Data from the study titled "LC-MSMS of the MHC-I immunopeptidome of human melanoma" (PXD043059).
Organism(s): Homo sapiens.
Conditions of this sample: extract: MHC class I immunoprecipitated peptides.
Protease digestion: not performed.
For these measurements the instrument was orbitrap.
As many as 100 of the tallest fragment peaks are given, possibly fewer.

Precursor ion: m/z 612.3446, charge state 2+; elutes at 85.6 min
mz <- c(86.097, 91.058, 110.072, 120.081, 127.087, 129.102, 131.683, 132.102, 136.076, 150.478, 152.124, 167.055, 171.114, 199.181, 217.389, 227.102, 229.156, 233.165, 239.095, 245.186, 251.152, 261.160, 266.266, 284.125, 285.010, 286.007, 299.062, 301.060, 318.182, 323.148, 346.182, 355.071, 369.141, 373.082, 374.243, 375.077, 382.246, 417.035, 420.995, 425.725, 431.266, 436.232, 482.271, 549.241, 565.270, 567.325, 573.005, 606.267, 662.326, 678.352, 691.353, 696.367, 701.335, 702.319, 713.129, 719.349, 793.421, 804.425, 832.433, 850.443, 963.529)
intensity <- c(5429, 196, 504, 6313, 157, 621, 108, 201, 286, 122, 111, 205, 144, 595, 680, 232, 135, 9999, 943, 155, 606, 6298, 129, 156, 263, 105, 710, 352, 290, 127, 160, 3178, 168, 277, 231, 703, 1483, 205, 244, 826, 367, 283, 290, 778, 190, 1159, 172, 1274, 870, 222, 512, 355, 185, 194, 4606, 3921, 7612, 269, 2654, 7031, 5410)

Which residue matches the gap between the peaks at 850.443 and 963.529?
Here the gap is 113.086, a match for leucine or isoleucine (L/I) with its residue mass of 113.084.

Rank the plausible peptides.
FLLGPEGQHLL
Probability: 99%

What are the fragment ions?
- a2+, 233.165
- y7+, 793.421
- y8+, 850.443
- imm. F, 120.081
- b2+, 261.160
- imm. L/I, 86.097
- y9+, 963.529
- y8-H2O+, 832.433
- y3+, 382.246
- y5+, 567.325
- internal PEGQHL, 662.326
- y8++, 425.725
- internal PEGQH, 549.241
- internal HL, 251.152
- imm. H, 110.072
- b4+, 431.266
- y6+, 696.367
- y9++, 482.271
- internal GQHL, 436.232
- internal PE, 227.102
- b3+, 374.243
- y6-H2O+, 678.352
- y1+, 132.102
- internal GPE, 284.125
- y2+, 245.186
- internal LG, 171.114
- internal GQH, 323.148

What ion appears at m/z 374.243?
The m/z 374.243 peak is b3+, meaning the first 3 residues (FLL), charge 1+.